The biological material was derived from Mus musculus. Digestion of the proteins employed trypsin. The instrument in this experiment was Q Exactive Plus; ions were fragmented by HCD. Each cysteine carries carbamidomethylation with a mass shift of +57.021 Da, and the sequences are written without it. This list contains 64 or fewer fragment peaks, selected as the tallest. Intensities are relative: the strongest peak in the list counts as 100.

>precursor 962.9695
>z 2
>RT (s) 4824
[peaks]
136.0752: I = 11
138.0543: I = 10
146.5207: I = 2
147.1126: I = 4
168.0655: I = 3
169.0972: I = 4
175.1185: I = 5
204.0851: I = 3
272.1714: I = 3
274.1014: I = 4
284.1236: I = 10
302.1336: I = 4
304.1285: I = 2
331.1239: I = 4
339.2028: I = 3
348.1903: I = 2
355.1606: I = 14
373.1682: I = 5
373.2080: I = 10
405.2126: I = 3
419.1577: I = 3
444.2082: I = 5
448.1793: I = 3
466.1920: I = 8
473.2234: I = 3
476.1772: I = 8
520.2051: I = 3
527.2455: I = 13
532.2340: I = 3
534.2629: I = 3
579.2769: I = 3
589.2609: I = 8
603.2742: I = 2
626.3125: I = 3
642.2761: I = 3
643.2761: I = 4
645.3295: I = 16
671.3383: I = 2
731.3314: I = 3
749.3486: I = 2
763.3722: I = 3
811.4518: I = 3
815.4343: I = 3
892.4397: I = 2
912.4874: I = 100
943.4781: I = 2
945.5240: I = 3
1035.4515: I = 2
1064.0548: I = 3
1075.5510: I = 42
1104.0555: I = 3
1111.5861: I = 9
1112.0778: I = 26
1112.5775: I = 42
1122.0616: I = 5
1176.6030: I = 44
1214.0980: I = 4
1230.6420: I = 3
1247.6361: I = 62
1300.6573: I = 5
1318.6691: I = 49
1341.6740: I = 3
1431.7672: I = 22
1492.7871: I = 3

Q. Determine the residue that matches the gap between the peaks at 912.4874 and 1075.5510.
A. The interval measures 163.0636 and matches tyrosine (Y), residue mass 163.0633.

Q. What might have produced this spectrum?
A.
1. GSEGYLAATYPAVGQTSPR: confident, 99%

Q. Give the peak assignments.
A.
- immonium Y, 136.08
- int(PA), 169.10
- y1, 175.12
- y2, 272.17
- b3, 274.10
- b4, 331.12
- int(YLA), 348.19
- int(GYLA), 405.21
- b5-18, 476.18
- b6-18, 589.26
- y6, 645.33
- b8-18, 731.33
- b8, 749.35
- y8, 815.43
- y9, 912.49
- y10, 1075.55
- y11, 1176.60
- y12, 1247.64
- y13-18, 1300.66
- y13, 1318.67
- y14, 1431.77

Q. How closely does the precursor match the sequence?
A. Theory gives m/z 962.9736; the error is then -4.3 ppm.

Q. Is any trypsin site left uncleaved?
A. It has none.

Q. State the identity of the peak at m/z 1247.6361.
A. m/z 1247.6361 represents y12, namely the last 12 residues (ATYPAVGQTSPR), charge 1+.